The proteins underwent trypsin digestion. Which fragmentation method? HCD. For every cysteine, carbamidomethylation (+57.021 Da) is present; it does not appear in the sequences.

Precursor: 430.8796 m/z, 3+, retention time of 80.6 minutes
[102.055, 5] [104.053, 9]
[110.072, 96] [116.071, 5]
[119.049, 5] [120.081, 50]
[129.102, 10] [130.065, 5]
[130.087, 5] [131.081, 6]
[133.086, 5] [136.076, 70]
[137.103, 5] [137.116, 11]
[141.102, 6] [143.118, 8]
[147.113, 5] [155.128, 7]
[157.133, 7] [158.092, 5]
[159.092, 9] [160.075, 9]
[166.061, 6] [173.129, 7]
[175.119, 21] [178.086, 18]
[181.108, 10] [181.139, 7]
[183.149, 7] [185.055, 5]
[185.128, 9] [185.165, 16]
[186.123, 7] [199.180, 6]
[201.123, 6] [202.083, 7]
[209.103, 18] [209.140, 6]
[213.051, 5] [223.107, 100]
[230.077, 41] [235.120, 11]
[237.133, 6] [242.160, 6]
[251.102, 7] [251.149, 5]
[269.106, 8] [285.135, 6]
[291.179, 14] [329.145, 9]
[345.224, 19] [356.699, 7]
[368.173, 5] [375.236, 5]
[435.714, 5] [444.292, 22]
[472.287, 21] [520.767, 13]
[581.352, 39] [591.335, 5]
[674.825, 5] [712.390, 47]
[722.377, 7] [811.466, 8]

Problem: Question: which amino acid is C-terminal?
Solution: R, that is, arginine.

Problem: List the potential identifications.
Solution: SYDNVMHVGLR, firm

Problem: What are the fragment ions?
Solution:
* 104.053 = M immonium
* 110.072 = H immonium
* 136.076 = Y immonium
* 158.092 = y1-NH3
* 175.119 = y1
* 202.083 = internal DN-CO
* 209.140 = internal HV-CO
* 223.107 = a2
* 230.077 = internal DN
* 237.133 = internal HV
* 251.102 = b2
* 269.106 = internal MH
* 291.179 = y5++
* 329.145 = internal DNV
* 345.224 = y3
* 356.699 = y6++
* 368.173 = internal VMH
* 444.292 = y4
* 520.767 = y9++
* 581.352 = y5
* 712.390 = y6
* 811.466 = y7

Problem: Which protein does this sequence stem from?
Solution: Mitogen-activated protein kinase kinase kinase 4 (MAP3K4, Q9Y6R4), residues 1327 to 1337.